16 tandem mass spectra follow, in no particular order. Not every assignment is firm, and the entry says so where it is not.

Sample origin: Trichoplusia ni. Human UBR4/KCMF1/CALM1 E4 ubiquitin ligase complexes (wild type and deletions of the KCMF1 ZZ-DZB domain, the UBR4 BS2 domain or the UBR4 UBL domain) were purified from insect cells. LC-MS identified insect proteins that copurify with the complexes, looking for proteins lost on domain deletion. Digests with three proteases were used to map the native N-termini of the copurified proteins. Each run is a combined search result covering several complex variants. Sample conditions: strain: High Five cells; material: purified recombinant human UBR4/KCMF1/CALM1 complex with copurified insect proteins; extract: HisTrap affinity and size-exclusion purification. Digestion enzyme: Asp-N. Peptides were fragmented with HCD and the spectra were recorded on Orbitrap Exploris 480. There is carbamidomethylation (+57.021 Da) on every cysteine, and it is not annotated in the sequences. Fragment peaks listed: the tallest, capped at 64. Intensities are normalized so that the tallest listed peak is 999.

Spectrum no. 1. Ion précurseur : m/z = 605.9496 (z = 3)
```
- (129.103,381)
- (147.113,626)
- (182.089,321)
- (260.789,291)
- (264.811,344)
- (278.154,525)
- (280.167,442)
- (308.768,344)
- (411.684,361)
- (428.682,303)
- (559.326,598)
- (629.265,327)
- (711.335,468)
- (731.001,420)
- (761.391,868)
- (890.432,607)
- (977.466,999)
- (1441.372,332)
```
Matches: {"DKHQMAQSEDSPIAMK": "90%"}
Modified residues: none | Intensity explained: 76%
What each peak is: [(129.103, "y1-H2O"), (147.113, "y1"), (182.089, "b3-H2O++"), (278.154, "y2"), (280.167, "y5++"), (411.684, "b7-NH3++"), (559.326, "y5"), (629.265, "b11++"), (711.335, "b6"), (761.391, "y7"), (890.432, "y8"), (977.466, "y9")]

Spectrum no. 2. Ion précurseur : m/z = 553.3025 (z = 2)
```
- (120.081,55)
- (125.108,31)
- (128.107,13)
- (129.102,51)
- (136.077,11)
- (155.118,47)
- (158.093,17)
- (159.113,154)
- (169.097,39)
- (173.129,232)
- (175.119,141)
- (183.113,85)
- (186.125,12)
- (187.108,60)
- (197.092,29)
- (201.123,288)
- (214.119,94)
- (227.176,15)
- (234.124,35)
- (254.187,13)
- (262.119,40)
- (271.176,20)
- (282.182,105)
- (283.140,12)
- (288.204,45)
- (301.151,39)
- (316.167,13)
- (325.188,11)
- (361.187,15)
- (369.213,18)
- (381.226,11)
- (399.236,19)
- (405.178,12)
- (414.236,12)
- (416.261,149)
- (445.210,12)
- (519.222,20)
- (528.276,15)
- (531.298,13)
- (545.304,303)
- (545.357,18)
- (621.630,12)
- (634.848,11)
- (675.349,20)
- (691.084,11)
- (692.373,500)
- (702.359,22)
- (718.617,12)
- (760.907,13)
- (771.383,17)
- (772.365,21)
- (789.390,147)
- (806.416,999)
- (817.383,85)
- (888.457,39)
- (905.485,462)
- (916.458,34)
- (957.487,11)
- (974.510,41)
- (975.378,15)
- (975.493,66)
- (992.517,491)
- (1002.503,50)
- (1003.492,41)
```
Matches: {"LSVNFEQIR": "99%"}
Modified residues: none | Intensity explained: 88%
What each peak is: [(120.081, "imm F"), (158.093, "y1-NH3"), (159.113, "int. SV-CO"), (169.097, "int. SV-H2O"), (173.129, "a2"), (175.119, "y1"), (183.113, "b2-H2O"), (186.125, "int. VN-CO"), (187.108, "int. SV"), (201.123, "b2"), (214.119, "int. VN"), (234.124, "int. NF-CO"), (262.119, "int. NF"), (271.176, "y2-NH3"), (282.182, "b3-H2O"), (283.140, "int. SVN-H2O"), (288.204, "y2"), (301.151, "int. SVN"), (361.187, "int. VNF"), (399.236, "y3-NH3"), (405.178, "int. FEQ"), (414.236, "b4"), (416.261, "y3"), (519.222, "int. NFEQ"), (528.276, "y4-NH3"), (545.304, "y4"), (675.349, "y5-NH3"), (692.373, "y5"), (789.390, "y6-NH3"), (806.416, "y6"), (888.457, "y7-NH3"), (905.485, "y7"), (974.510, "y8-H2O"), (975.493, "y8-NH3"), (992.517, "y8")]

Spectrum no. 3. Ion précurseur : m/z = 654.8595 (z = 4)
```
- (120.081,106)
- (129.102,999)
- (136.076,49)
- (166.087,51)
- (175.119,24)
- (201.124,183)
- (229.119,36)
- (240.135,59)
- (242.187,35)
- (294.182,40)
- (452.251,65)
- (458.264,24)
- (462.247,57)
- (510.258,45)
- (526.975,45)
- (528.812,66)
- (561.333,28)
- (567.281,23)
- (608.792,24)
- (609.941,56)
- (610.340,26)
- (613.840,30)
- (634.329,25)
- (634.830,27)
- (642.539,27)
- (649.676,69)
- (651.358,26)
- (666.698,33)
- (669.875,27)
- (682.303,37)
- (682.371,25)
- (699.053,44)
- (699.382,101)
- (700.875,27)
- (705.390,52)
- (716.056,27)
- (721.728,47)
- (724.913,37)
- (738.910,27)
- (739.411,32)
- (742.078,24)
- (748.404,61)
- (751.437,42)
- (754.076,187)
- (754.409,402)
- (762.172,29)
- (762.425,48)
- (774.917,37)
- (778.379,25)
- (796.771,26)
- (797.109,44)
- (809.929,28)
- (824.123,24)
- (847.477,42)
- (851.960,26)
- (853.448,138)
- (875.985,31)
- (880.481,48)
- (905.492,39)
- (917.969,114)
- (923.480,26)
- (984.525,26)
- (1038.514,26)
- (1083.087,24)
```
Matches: {"DLKPPEKN[Deamidated]DLKTDKIEIKSEKF": "90%"}
Modified residues: deamidation on N8 | Intensity explained: 39%
What each peak is: [(120.081, "imm F"), (166.087, "y1"), (201.124, "a2"), (229.119, "b2"), (294.182, "y2"), (452.251, "int. KPPE"), (458.264, "int. DLKT"), (462.247, "b8++"), (510.258, "y4"), (526.975, "y13+++"), (561.333, "y9++"), (567.281, "int. PPEKN[Deamidated]"), (610.340, "y10-NH3++"), (682.303, "int. PPEKN[Deamidated]D"), (721.728, "y18+++"), (751.437, "y6"), (754.076, "y19+++"), (754.409, "y19+++ iso1"), (796.771, "y20+++"), (797.109, "y20+++ iso1"), (847.477, "y14++"), (880.481, "y7"), (923.480, "b8"), (1038.514, "b9")]

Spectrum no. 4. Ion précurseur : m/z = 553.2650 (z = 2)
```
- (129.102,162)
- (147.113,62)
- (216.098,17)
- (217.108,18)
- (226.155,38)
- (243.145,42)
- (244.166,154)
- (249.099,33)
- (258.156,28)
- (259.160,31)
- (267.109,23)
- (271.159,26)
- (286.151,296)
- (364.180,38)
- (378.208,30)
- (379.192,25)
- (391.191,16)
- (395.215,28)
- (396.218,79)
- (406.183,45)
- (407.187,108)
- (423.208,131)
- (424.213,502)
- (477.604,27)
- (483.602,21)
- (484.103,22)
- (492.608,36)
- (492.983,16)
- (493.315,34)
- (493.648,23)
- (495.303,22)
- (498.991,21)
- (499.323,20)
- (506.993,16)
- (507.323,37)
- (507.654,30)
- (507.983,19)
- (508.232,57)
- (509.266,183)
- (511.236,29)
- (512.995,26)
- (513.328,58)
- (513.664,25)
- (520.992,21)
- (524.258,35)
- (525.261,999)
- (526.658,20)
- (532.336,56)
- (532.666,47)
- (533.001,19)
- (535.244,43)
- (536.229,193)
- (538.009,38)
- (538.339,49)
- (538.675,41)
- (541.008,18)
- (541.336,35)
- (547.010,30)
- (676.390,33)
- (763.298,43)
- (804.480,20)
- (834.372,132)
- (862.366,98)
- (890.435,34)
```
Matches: {"TNCARCVPK": "60%"}
What each peak is: [(129.102, "y1-H2O"), (147.113, "y1"), (216.098, "b2"), (226.155, "y2-H2O"), (244.166, "y2"), (763.298, "b6"), (834.372, "a7"), (862.366, "b7"), (890.435, "y7")]

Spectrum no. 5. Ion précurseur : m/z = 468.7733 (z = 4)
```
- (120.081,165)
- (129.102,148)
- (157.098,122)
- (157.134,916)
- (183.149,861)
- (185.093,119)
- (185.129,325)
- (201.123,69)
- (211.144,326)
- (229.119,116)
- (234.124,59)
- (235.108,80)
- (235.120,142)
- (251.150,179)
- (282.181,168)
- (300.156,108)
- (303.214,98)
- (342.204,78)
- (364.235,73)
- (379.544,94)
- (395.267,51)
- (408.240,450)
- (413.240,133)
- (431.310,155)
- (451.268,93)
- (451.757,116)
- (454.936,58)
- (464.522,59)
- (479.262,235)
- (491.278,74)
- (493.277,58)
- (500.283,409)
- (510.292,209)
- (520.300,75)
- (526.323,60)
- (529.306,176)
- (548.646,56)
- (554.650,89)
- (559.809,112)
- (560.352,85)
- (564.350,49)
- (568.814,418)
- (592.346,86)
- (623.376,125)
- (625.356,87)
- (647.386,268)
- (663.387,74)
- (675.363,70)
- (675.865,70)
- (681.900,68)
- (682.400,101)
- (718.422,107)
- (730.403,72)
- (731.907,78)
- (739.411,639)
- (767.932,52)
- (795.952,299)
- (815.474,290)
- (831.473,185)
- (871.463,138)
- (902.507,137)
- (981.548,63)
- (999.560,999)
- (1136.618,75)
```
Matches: {"PLAIDLLHPSPASEKRK": "99%"}
Modified residues: none | Intensity explained: 91%
What each peak is: [(129.102, "y1-H2O"), (157.098, "int. PS-CO"), (157.134, "int. LA-CO"), (183.149, "a2"), (185.093, "int. PS"), (185.129, "int. LA"), (201.123, "int. ID-CO"), (211.144, "b2"), (229.119, "int. ID"), (235.120, "int. HP"), (251.150, "int. LH"), (282.181, "b3"), (300.156, "int. AID"), (303.214, "y2"), (342.204, "int. IDL"), (364.235, "int. LLH"), (379.544, "y10+++"), (395.267, "b4"), (408.240, "y7++"), (413.240, "int. LAID"), (431.310, "y3"), (451.757, "y8++"), (454.936, "y12+++"), (464.522, "precursor-NH3++++"), (479.262, "int. DLLH"), (491.278, "y9-H2O++"), (493.277, "y13+++"), (500.283, "y9++"), (510.292, "b5"), (520.300, "b10-H2O++"), (529.306, "b10++"), (554.650, "y15+++"), (559.809, "y10-H2O++"), (560.352, "y4"), (568.814, "y10++"), (592.346, "y16+++"), (623.376, "b6"), (625.356, "y11++"), (647.386, "y5"), (681.900, "y12++"), (682.400, "y12++ iso1"), (718.422, "y6"), (730.403, "y13-H2O++"), (739.411, "y13++"), (795.952, "y14++"), (815.474, "y7"), (831.473, "y15++"), (902.507, "y8"), (981.548, "y9-H2O"), (999.560, "y9"), (1136.618, "y10")]

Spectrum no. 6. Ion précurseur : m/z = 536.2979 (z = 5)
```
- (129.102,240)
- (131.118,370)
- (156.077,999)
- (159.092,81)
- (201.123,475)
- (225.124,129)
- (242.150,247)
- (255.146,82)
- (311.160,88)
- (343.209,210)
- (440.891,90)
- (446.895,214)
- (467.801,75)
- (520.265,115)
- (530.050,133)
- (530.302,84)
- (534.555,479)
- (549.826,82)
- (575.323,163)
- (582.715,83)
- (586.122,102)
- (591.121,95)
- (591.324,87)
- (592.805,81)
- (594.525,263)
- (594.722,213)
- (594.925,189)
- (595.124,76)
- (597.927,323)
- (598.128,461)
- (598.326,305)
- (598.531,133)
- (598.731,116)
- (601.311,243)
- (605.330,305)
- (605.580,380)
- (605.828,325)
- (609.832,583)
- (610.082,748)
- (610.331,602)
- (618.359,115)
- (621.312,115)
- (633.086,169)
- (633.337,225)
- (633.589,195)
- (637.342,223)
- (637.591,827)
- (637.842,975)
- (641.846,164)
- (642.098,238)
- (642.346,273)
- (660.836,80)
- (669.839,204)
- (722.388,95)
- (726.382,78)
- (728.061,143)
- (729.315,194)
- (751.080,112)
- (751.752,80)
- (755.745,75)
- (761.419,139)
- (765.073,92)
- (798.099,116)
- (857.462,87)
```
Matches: {"IQWDLRTGKKIHSVKEHTHQVH": "90%"}
Modified residues: none | Intensity explained: 18%
What each peak is: [(156.077, "y1"), (159.092, "imm W"), (225.124, "b2-NH3"), (242.150, "b2"), (255.146, "y2"), (311.160, "y5++"), (446.895, "y11+++"), (520.265, "y4"), (601.311, "y10++"), (621.312, "y5"), (660.836, "y11-H2O++"), (669.839, "y11++"), (726.382, "y12++")]

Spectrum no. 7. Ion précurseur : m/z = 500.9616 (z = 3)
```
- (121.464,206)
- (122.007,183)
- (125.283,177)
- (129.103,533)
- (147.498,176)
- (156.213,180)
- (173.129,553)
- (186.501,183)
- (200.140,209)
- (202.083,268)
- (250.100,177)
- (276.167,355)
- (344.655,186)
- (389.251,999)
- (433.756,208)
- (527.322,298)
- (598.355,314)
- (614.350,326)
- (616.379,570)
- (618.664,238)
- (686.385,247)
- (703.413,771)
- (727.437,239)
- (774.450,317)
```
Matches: {"SIKLGDLASNIITR": "90%"}
Modified residues: none | Intensity explained: 59%
What each peak is: [(173.129, "a2"), (202.083, "int. SN"), (276.167, "y2"), (389.251, "y3"), (614.350, "b6"), (616.379, "y5"), (686.385, "y6-NH3"), (703.413, "y6"), (727.437, "b7"), (774.450, "y7")]

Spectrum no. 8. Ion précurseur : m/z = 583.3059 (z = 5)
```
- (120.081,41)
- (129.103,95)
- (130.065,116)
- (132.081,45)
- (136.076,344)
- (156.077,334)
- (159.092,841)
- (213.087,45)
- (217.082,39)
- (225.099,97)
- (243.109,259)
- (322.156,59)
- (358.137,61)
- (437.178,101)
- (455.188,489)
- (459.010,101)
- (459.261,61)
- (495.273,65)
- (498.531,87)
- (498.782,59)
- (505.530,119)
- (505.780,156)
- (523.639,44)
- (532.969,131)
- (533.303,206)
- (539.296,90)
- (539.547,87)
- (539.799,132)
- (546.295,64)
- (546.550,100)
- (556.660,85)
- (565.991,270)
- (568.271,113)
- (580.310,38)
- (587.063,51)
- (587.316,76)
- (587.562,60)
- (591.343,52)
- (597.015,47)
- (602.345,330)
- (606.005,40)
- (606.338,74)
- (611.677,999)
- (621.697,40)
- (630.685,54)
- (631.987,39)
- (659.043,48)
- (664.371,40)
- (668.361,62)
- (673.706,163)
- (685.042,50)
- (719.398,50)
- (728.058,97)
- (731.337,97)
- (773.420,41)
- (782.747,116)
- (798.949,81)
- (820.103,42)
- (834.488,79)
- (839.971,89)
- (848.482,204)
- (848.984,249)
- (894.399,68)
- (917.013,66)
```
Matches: {"YARPVFRRSNHVLVHWYYLPDSH": "99%"}
Modified residues: none | Intensity explained: 66%
What each peak is: [(120.081, "imm F"), (136.076, "imm Y"), (156.077, "y1"), (159.092, "imm W"), (213.087, "int. PD"), (225.099, "y2-H2O"), (243.109, "y2"), (358.137, "y3"), (437.178, "y4-H2O"), (455.188, "y4"), (495.273, "b12+++"), (532.969, "b13+++"), (533.303, "b13+++ iso1"), (565.991, "b14+++"), (568.271, "y5"), (611.677, "b15+++"), (673.706, "b16+++"), (728.058, "b17+++"), (731.337, "y6"), (798.949, "b13++"), (820.103, "b19+++"), (839.971, "b14-NH3++"), (848.482, "b14++"), (848.984, "b14++ iso1"), (894.399, "y7"), (917.013, "b15++")]

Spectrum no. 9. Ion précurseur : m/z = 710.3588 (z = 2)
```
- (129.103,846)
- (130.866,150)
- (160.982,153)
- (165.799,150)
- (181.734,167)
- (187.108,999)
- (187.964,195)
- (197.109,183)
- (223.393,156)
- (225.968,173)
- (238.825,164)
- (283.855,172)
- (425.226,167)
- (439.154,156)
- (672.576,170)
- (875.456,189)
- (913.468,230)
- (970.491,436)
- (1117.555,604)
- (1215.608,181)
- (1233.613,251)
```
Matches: {"SSKFGHGRFQTPA": "90%"}
Modified residues: none | Intensity explained: 46%
What each peak is: [(187.108, "y2"), (913.468, "y8"), (970.491, "y9"), (1117.555, "y10"), (1215.608, "b11-H2O"), (1233.613, "b11")]

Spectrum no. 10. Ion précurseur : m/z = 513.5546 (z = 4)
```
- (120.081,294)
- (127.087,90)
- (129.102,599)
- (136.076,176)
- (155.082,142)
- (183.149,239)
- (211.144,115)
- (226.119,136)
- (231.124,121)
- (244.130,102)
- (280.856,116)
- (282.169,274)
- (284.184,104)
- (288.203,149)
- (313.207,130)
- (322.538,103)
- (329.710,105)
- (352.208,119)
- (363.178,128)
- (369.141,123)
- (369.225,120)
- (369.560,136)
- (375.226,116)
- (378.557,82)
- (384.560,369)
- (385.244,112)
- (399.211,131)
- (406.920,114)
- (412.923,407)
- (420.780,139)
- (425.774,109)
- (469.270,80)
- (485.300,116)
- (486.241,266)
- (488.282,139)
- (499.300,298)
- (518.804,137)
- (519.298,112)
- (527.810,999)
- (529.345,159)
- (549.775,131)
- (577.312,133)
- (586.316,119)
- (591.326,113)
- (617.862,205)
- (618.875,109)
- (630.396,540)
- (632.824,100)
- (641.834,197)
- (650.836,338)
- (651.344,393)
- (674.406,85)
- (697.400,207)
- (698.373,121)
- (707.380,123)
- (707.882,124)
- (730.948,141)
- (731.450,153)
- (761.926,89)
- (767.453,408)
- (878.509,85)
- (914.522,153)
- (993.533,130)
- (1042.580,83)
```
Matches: {"DKHPIIILKDVKYAELR": "99%"}
Modified residues: none | Intensity explained: 18%
What each peak is: [(136.076, "imm Y"), (226.119, "b2-H2O"), (244.130, "b2"), (288.203, "y2"), (363.178, "b3-H2O"), (488.282, "y4"), (591.326, "b5"), (617.862, "y10++"), (651.344, "y5"), (674.406, "y11++"), (730.948, "y12++"), (731.450, "y12++ iso1"), (878.509, "y7"), (993.533, "y8")]

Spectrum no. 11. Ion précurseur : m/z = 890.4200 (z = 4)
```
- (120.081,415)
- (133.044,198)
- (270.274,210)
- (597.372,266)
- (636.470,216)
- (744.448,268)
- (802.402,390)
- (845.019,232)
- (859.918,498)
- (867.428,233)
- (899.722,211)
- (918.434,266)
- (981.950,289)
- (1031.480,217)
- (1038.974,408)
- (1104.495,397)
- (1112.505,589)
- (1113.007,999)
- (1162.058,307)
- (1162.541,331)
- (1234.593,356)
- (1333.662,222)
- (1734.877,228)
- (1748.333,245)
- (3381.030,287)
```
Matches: {"DVRLIFSNCEVFNEDDSPVGRAGHNMRQFF selected as M+2": "90%"}
Modified residues: only the fixed ones | Intensity explained: 59%
What each peak is: [(120.081, "imm F"), (133.044, "imm C(cam)"), (597.372, "b5"), (744.448, "b6"), (802.402, "y14++"), (859.918, "y15++"), (981.950, "y17++"), (1038.974, "y18++"), (1112.505, "y19++"), (1113.007, "y19++ iso1"), (1234.593, "b10"), (1333.662, "b11")]

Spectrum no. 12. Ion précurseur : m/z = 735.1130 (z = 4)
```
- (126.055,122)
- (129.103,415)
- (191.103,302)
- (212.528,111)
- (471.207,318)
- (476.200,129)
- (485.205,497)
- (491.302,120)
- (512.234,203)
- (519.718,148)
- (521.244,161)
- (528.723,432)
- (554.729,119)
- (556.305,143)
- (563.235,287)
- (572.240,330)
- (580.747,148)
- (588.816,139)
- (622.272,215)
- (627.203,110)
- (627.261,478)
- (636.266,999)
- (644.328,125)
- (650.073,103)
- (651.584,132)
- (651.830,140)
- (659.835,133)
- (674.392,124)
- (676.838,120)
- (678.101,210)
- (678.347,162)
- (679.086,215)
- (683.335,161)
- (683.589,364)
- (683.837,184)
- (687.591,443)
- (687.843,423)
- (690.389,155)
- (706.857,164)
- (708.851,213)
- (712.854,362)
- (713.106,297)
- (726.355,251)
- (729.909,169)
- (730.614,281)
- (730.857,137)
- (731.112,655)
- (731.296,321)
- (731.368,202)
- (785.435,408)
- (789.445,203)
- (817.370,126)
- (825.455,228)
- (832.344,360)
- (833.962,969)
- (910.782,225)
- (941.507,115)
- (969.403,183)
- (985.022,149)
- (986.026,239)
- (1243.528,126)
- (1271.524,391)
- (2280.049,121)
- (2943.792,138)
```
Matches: {"DDSRQETHSSQPPPAKKQKTENKETA": "90%"}
Modified residues: none | Intensity explained: 48%
What each peak is: [(191.103, "y2"), (476.200, "b8-H2O++"), (485.205, "b8++"), (491.302, "int. PPPAK"), (519.718, "b9-H2O++"), (528.723, "b9++"), (556.305, "y15+++"), (563.235, "b10-H2O++"), (572.240, "b10++"), (588.816, "y10++"), (627.261, "b11-H2O++"), (636.266, "b11++"), (730.614, "precursor-H2O++++"), (730.857, "precursor-NH3++++"), (731.296, "b6"), (785.435, "y14++"), (817.370, "b15++"), (825.455, "y15-NH3++"), (832.344, "b7"), (833.962, "y15++"), (941.507, "y17++"), (969.403, "b8"), (985.022, "y18++"), (1243.528, "a11"), (1271.524, "b11")]

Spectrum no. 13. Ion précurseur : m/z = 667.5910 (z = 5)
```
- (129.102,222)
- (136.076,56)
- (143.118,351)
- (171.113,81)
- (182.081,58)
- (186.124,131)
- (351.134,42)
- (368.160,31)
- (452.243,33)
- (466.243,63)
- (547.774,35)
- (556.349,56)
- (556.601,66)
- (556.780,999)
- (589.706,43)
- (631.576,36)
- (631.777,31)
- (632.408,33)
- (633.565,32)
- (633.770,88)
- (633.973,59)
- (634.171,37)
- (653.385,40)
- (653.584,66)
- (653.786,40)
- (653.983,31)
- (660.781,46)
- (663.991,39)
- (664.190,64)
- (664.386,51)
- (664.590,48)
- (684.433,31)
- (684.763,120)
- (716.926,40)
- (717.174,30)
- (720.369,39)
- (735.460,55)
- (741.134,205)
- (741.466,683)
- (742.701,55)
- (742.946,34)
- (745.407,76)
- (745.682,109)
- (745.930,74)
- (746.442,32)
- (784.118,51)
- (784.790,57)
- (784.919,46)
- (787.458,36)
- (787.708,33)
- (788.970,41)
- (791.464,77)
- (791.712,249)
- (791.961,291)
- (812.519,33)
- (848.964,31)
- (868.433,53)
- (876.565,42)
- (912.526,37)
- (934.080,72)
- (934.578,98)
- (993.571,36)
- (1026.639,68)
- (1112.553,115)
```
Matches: {"AVGKNKGLSKGGKKGVKKKIVDPFTRKDWY selected as M+1": "65%", "AVGKN[Deamidated]KGLSKGGKKGVKKKIVDPFTRKDWY": "15%"}
The 1 Da shift has two readings: isotope or deamidation.
What each peak is, assuming the first: [(136.076, "imm Y"), (143.118, "a2"), (171.113, "b2"), (182.081, "y1"), (368.160, "y2"), (547.774, "y8-H2O++"), (556.780, "y8++"), (663.991, "precursor-NH3^5"), (664.190, "precursor-NH3^5 iso1"), (664.386, "precursor-NH3^5 iso2"), (664.590, "precursor-NH3^5 iso3"), (720.369, "y11++"), (741.134, "b22+++"), (741.466, "b22+++ iso1"), (784.118, "y20+++"), (868.433, "y6"), (1112.553, "y8")]

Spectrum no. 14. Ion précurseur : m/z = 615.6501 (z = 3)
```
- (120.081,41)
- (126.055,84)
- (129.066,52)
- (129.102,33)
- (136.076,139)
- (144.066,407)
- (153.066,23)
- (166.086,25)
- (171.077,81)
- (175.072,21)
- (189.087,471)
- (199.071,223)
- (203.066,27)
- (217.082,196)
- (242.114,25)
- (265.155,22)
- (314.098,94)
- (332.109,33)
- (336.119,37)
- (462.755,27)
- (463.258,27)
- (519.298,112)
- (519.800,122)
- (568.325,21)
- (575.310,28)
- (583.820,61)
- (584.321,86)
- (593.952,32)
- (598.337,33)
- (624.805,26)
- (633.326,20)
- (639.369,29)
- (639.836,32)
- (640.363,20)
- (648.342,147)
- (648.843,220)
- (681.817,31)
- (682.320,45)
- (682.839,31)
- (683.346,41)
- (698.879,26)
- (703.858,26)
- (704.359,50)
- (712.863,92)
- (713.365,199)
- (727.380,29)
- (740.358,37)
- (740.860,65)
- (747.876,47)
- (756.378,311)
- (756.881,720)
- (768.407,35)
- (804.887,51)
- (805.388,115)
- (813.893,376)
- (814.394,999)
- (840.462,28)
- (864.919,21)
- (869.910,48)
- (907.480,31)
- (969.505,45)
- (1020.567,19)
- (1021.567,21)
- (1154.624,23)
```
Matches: {"DGYILEGKELEFYLR": "80%"}
What each peak is: [(120.081, "imm F"), (136.076, "imm Y"), (336.119, "b3"), (598.337, "y4"), (633.326, "y10-H2O++"), (698.879, "y11++"), (727.380, "y5"), (840.462, "y6"), (969.505, "y7"), (1154.624, "y9")]

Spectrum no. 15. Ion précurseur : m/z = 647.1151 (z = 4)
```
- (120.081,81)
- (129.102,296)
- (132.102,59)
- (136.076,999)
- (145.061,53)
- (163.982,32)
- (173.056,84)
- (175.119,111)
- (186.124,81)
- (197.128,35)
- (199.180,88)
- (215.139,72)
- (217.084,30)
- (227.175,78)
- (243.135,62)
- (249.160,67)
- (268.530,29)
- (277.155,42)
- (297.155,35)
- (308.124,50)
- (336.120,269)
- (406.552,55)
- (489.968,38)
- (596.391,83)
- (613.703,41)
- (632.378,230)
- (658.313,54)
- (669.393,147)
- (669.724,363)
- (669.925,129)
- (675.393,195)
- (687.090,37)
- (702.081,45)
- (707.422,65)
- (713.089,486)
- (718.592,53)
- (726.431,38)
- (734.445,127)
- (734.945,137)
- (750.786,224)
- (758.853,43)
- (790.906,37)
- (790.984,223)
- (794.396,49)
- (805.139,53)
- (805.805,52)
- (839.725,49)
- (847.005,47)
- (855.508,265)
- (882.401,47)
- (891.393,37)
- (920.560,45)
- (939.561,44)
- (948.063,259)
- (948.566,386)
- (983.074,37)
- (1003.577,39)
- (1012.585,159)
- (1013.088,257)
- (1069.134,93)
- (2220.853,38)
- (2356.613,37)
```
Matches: {"DGYILEGKELEFYLRKIKSKR": "99%"}
Modified residues: none | Intensity explained: 75%
What each peak is: [(120.081, "imm F"), (136.076, "imm Y"), (145.061, "a2"), (173.056, "b2"), (175.119, "y1"), (186.124, "int. GK"), (199.180, "int. IL-CO"), (215.139, "int. LE-CO"), (227.175, "int. IL"), (243.135, "int. LE"), (249.160, "int. YI-CO"), (277.155, "int. YI"), (308.124, "a3"), (336.120, "b3"), (489.968, "y11+++"), (596.391, "y9++"), (632.378, "y15+++"), (669.925, "y10++"), (675.393, "y16+++"), (713.089, "y17+++"), (734.445, "y11++"), (734.945, "y11++ iso1"), (750.786, "y18+++"), (790.984, "y12++"), (805.139, "y19+++"), (847.005, "y13-NH3++"), (855.508, "y13++"), (939.561, "y15-NH3++"), (948.063, "y15++"), (948.566, "y15++ iso1"), (1003.577, "y16-H2O++"), (1012.585, "y16++"), (1013.088, "y16++ iso1"), (1069.134, "y17++")]

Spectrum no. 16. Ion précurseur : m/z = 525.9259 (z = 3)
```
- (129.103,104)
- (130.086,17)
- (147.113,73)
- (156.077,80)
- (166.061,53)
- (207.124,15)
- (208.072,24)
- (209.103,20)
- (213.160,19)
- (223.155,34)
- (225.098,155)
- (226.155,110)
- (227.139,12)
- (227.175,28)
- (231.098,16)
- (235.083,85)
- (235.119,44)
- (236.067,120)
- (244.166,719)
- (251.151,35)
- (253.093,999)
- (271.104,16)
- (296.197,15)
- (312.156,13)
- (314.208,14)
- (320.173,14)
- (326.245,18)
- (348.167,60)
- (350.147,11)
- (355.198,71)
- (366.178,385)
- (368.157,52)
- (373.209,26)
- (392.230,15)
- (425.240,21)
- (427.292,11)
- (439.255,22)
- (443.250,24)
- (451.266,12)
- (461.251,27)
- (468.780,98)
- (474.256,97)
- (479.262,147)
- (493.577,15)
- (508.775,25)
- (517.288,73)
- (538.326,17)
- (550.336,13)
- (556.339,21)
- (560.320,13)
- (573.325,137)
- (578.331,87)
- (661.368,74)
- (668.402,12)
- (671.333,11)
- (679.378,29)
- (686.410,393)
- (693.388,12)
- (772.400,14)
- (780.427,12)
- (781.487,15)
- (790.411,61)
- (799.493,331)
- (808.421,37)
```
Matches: unidentified